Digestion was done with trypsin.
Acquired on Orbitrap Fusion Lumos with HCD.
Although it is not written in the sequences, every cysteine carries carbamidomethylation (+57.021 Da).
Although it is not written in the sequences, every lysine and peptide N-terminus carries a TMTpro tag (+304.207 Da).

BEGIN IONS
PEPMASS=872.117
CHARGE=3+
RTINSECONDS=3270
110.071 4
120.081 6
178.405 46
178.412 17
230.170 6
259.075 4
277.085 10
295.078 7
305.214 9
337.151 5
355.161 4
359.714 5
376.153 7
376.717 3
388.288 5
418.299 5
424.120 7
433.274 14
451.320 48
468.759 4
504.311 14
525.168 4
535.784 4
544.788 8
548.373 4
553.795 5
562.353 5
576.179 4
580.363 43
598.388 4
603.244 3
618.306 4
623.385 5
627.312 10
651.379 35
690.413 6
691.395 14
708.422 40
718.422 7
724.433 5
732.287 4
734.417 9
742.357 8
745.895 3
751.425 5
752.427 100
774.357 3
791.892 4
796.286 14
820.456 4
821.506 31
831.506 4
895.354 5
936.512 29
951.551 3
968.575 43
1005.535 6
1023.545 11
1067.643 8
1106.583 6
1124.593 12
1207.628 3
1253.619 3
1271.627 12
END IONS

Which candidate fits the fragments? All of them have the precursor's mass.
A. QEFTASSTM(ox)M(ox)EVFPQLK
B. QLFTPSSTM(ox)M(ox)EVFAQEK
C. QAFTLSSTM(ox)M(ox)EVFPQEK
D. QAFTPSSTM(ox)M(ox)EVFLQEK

Candidate D, QAFTPSSTM(ox)M(ox)EVFLQEK. The b and y ion matches total 2 for A, 4 for B, 7 for C and 14 for D.

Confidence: 99%
Identified fragments:
120.081 → imm(F)
259.075 → internal-M(ox)E-H2O
277.085 → internal-M(ox)E
295.078 → internal-M(ox)M(ox)
305.214 → whole tag
376.153 → internal-M(ox)EV
424.120 → internal-M(ox)M(ox)E
433.274 → b1
451.320 → y1
504.311 → b2
525.168 → internal-TM(ox)M(ox)E
562.353 → y2-H2O
580.363 → y2
623.385 → a3
651.379 → b3
690.413 → y3-H2O
691.395 → y3-NH3
708.422 → y3
724.433 → a4
734.417 → b4-H2O
752.427 → b4
821.506 → y4
936.512 → b6
951.551 → y5-NH3
968.575 → y5
1005.535 → b7-H2O
1023.545 → b7
1067.643 → y6
1106.583 → b8-H2O
1124.593 → b8
1207.628 → b9-CH4SO
1253.619 → b9-H2O
1271.627 → b9